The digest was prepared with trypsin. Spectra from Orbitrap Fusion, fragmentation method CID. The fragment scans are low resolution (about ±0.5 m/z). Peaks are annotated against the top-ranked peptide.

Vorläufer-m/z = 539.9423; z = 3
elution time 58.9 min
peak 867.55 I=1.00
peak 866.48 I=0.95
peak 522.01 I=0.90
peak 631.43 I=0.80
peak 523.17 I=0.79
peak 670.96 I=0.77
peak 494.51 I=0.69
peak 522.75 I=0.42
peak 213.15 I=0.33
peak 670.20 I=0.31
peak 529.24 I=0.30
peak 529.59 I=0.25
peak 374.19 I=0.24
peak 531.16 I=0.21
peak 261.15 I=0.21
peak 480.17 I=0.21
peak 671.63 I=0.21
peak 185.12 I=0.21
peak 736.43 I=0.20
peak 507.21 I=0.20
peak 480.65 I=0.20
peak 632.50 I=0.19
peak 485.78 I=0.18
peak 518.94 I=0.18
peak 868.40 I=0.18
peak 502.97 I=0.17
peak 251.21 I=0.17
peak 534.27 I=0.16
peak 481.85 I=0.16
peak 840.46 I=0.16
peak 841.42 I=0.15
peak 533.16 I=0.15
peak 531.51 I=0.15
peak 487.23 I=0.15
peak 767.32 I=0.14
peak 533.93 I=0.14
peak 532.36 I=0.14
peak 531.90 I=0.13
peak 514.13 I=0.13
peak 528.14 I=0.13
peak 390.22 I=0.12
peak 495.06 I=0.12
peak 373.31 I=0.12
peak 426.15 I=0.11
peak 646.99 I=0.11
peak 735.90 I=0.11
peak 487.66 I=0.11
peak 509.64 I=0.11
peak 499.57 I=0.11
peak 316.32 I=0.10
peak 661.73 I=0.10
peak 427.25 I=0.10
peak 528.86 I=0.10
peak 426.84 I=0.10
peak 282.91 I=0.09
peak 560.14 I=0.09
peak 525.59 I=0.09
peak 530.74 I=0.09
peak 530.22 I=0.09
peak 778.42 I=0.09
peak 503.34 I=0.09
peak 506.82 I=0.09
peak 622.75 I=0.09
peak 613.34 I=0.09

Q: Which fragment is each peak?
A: 374.19: y4; 487.23: y5 +I; 631.43: y7 +SG; 316.32: y7 2+; 778.42: y8 +F; 670.20: y13 2+; 735.90: y14 2+ +M; 840.46: b7; 494.51: b8 2+ +F; 622.75: b11 2+ +SGI; 251.21: a2; 534.27: precursor-H2O 3+; 632.50: y7 M+1

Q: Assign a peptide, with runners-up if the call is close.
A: FMNKDFGFSGILGGK [99%]

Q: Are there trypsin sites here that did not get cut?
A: Yes, 1; the enzyme did not cut after K4.

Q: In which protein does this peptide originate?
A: Pectin acetylesterase 7 (PAE7, Q940J8), residues 89 to 103 (not unique: other genes encoding it, 2).

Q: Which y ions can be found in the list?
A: y4, y5, y7, y8, y13 and y14.